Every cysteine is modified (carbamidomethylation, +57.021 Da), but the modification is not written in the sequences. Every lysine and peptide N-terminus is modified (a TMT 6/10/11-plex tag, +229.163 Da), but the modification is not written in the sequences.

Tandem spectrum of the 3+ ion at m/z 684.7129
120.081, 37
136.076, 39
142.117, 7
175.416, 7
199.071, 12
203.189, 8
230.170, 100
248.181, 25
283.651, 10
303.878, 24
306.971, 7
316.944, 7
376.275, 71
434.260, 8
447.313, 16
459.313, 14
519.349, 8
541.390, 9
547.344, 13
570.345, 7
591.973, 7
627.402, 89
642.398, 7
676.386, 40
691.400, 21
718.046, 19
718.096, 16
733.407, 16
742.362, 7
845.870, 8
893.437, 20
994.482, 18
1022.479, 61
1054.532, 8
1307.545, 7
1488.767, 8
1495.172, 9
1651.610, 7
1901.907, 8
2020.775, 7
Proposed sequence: FGLEGCEILIPAM[Oxidation]K, probability 80% / FGLEGCEIM[Oxidation]IPALK, probability 10% / FGLEGCEILIP[Oxidation]AMK, probability 5%
Neutral mass: 2051.117 Da
Marked peaks, taking the likeliest candidate:
120.081, 37 imm F
136.076, 39 ?
142.117, 7 ?
175.416, 7 ?
199.071, 12 ?
203.189, 8 ?
230.170, 100 tag ion
248.181, 25 ?
283.651, 10 ?
303.878, 24 ?
306.971, 7 ?
316.944, 7 ?
376.275, 71 y_1
434.260, 8 b_2
447.313, 16 ?
459.313, 14 y_2-CH4SO
519.349, 8 a_3
541.390, 9 ?
547.344, 13 b_3
570.345, 7 ?
591.973, 7 ?
627.402, 89 y_4-CH4SO
642.398, 7 ?
676.386, 40 b_4
691.400, 21 y_4
718.046, 19 ?
718.096, 16 ?
733.407, 16 b_5
742.362, 7 ?
845.870, 8 ?
893.437, 20 b_6
994.482, 18 a_7
1022.479, 61 b_7
1054.532, 8 ?
1307.545, 7 ?
1488.767, 8 y_11-NH3
1495.172, 9 ?
1651.610, 7 ?
1901.907, 8 ?
2020.775, 7 ?

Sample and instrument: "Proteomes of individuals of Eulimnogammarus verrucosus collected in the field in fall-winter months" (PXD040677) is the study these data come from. Seasonal, sex-specific whole-body proteome dynamics of the winter-reproducing Lake Baikal amphipod Eulimnogammarus verrucosus were studied in field-collected adults sampled in September, November, December, January and June. Animals were multiplexed with TMT 10-plex labelling. Sample details: organism: Eulimnogammarus verrucosus; material: whole body; setting: lake littoral, field collected. The proteins were cleaved with trypsin. The measurements were made on Q Exactive HF. Where isotope peaks gave a fragment's charge, it was converted to its singly charged m/z.